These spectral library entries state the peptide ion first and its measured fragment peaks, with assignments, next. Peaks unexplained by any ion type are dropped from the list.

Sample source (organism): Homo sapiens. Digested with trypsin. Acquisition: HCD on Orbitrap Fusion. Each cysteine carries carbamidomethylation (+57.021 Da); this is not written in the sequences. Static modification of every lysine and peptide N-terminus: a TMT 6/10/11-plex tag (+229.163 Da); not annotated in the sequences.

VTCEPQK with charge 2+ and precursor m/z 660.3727
230.1697 (100) tag ion
262.0874 (4) internal TC
301.2426 (21) a1
329.2377 (22) b1
376.2750 (51) y1
430.2820 (13) b2
562.3228 (6) a3
590.3165 (11) b3
601.3856 (63) y3
651.3605 (3) p-H2O++
651.8624 (7) p-NH3++
691.3597 (14) a4
719.3583 (26) b4
730.4319 (6) y4
890.4531 (9) y5
991.5054 (22) y6
Reliability: near certain